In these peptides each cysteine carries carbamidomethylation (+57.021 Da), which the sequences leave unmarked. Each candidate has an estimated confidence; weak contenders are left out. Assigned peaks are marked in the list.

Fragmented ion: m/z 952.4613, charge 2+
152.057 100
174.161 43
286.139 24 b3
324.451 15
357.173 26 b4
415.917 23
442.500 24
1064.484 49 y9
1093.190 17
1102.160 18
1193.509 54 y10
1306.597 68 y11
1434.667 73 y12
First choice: GIDALQLEGNQSTDWTR, probability 90%
Molecular formula: C80H126N24O30 | Calculated mass: 1902.9072 Da | Precursor mass error: +0.5 ppm | Cleavages seen: 6 of 16 | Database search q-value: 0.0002 | Precursor neutral mass: 1902.908 Da

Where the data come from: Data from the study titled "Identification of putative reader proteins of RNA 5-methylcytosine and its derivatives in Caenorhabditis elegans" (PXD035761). The sample analysed here came from Caenorhabditis elegans. Experimental condition: material: whole worm lysate, RNA bait pulldown; time: gravid adult; medium: NGM plates with E. coli HB101. Peptides were produced with trypsin as the protease. Instrument used: Q Exactive. Fragments with a clear isotope pattern were recalculated as singly charged ions.